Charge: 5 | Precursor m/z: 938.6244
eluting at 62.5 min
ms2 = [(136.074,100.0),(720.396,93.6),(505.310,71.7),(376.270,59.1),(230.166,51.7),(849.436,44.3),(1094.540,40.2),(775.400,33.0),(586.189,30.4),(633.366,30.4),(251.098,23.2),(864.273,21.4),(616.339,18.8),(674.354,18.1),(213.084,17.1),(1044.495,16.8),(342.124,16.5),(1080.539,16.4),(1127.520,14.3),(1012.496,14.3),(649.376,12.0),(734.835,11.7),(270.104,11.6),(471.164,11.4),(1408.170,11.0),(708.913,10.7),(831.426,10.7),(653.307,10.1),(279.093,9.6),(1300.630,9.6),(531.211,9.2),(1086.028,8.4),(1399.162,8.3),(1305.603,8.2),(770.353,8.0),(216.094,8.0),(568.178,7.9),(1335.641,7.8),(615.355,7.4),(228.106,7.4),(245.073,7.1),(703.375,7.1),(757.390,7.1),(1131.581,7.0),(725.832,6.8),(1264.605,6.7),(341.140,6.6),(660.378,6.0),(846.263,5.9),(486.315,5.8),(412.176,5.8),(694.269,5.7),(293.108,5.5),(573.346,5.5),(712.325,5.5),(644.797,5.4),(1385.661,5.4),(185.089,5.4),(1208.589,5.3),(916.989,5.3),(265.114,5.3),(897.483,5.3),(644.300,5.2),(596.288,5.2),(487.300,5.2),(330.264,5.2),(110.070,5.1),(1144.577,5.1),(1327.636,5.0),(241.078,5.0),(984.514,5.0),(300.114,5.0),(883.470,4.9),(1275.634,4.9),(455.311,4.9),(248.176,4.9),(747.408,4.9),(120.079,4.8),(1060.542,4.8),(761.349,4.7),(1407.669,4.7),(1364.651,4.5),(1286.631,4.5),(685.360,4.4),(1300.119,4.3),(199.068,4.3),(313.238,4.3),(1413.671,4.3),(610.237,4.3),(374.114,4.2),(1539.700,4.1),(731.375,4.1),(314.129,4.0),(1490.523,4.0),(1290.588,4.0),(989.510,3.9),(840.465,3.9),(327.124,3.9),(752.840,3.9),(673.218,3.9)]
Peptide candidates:
- DSGGK[TMT6plex]TPGDFNYAYQK[TMT6plex]PENAAGSPDEEDYDYESQEK[TMT6plex] - high
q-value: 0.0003; Organism: Mus musculus
Fragment matches: 136.074 Imm-Y, 720.396 y4, 505.310 y2, 376.270 y1, 230.166 tag ion, 849.436 y5, 1094.540 b16^2+, 775.400 b6, 586.189 PDEED internal, 633.366 y3, 251.098 DY-CO internal, 616.339 y3-NH3, 674.354 b5, 213.084 PD internal, 1044.495 b9, 342.124 PDE internal, 1127.520 y7, 1012.496 y6, 649.376 YQK[TMT6plex] internal, 734.835 b12^2+, 270.104 PGD internal, 471.164 PDEE internal, 1408.170 b23^2+ isotope, 831.426 y5-H2O, 653.307 b11^2+, 279.093 DY internal, 1300.630 b20^2+ isotope, 531.211 PGDFN internal, 1086.028 b16-NH3^2+, 1399.162 b23-NH3^2+, 1305.603 b11, 770.353 b13^2+, 216.094 SQ internal, 1335.641 b21^2+, 615.355 y3-H2O, 245.073 DE internal, 703.375 y4-NH3, 757.390 b6-H2O, 725.832 b12-H2O^2+, 1264.605 b19^2+, 341.140 PEN internal, 486.315 QK[TMT6plex] internal, 412.176 PENA internal, 694.269 PGDFNY internal, 293.108 YE internal, 573.346 GGK[TMT6plex]T internal, 644.797 b11-NH3^2+, 185.089 SP internal, 265.114 YE-CO internal, 644.300 b11-H2O^2+, 596.288 b10^2+, 487.300 y2-H2O, 300.114 SPD internal, 455.311 K[TMT6plex]P internal, 747.408 a6, 120.079 Imm-F, 761.349 b13-H2O^2+, 1407.669 b23^2+, 1300.119 b20^2+, 374.114 DEE internal, 1539.700 b13, 1290.588 y8

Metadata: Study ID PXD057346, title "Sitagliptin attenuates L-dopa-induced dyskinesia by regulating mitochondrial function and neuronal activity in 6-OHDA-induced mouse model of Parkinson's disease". The sample was taken from Mus musculus. The study tests whether sitagliptin, an antidiabetic drug, reduces L-dopa-induced dyskinesia in a mouse model of Parkinson's disease made by unilateral 6-OHDA lesion. Lesioned mice received L-dopa with vehicle or with sitagliptin for 11 days, and striatal proteomes were compared by TMT 11-plex labelling with high-pH fractionation. Sample conditions: run type: fraction series; material: striatum; mixed conditions: vehicle + L-dopa and sitagliptin + L-dopa; fraction: fraction 03. Enzymatic digestion was performed using trypsin. These are HCD spectra acquired on Orbitrap Exploris 240.